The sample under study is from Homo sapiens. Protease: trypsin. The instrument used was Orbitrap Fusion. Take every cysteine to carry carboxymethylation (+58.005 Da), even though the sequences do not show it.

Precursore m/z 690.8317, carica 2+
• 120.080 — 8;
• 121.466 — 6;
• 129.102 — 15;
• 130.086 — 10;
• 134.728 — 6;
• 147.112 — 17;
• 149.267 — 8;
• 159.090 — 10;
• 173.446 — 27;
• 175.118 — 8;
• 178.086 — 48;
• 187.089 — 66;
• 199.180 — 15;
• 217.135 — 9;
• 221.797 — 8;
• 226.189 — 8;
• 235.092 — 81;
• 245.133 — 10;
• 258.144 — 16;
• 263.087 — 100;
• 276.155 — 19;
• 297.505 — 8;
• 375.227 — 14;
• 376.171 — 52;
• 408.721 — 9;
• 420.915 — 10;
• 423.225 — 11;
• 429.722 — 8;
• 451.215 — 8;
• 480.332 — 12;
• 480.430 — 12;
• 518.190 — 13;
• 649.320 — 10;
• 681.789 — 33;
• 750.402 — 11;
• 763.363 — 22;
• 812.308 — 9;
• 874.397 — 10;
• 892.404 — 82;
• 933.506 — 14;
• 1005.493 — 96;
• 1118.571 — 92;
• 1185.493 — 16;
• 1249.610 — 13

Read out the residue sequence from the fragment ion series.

The precursor has m/z 690.8317 and charge 2+, which gives a neutral mass of 1379.649 Da.

We read the y series from the C-terminus, starting from water plus a proton (19.018):
y1 147.112: +128.094 = K
y2 276.155: +129.043 = E
y3 375.227: +99.072 = V
y5 649.320: +274.093 = a gap that may be C(+58.01) + L/I (this step gives no order)
y6 763.363: +114.043 = N
y7 892.404: +129.041 = E
y8 1005.493: +113.089 = L/I
y9 1118.571: +113.078 = L/I
y10 1249.610: +131.039 = M
Gap from the last y ion to MH+: 131.05 = M

With a proton (1.007) as the starting point, the b ladder from the N-terminus reads:
b2 263.087: +262.080 = a gap that may be C(+58.01) + T, or D + F, or D + M(+15.99), or M + M (this step gives no order)
b3 376.171: +113.084 = L/I

That gives MMLLEN<274.093>VEK; these steps do not settle the rest. L is written for L/I.

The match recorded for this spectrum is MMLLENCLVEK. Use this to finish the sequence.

274.093 Da is C[Carboxymethyl]L, whose residues add up to 274.099.
Total: 1379.650 Da calculated, 1379.649 Da from the precursor.

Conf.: 99%
Fragment annotation: 263.087 b2; 1005.493 y8; 1118.571 y9; 892.404 y7; 235.092 a2; 376.171 b3; 763.363 y6; 276.155 y2; 147.112 y1; 258.144 y2-18; 129.102 y1-18; 375.227 y3; 518.190 internal LENC; 1249.610 y10; 649.320 y5; 130.086 y1-17; 874.397 y7-18; 245.133 internal ML; 217.135 internal ML-28